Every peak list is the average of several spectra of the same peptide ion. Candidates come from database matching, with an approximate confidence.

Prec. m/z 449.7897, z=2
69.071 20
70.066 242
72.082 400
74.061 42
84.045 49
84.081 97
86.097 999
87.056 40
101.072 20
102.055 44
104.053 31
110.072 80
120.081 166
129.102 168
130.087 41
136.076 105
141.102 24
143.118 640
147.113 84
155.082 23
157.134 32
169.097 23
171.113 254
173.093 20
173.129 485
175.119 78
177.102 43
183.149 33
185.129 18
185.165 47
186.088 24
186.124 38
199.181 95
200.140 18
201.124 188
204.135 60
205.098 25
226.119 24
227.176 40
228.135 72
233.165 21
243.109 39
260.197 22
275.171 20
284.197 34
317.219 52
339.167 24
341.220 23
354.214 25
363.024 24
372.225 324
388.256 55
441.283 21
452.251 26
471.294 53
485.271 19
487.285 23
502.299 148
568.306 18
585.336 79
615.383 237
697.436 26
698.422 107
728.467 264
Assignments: y1 +K at 147.113, y2 +I at 260.197, y3 +G at 317.219, y4 +A at 388.256, y5 +N at 502.299, y6 +L at 615.383, y7 +I at 728.467, b2 +AV at 171.113, b3 +I at 284.197, y1-18 at 129.102, y1-17 at 130.087, y5-17 at 485.271, a2 at 143.118, internal NA at 186.088, internal IL-28 at 199.181, internal LN-28 at 200.140, internal IL at 227.176, internal LN at 228.135, internal NAG at 243.109, internal ILN at 341.220, imm(V) at 72.082, imm(K-17) at 84.081, imm(L/I) at 86.097, imm(N) at 87.056
Interpretation: AVILNAGIK (confidence 99%)
Modifications: none | Molecular formula: C41H75N11O11 | Intensity explained: 58% | Bond coverage: 7 of 8 | Protein match: DNA helicase IV (helD, P15038) | Protein positions: 20-28 | Taxon: Escherichia coli | Stretches of unproven order: A1-V2

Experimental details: Taxon: Escherichia coli. The peptide ions were fragmented by HCD.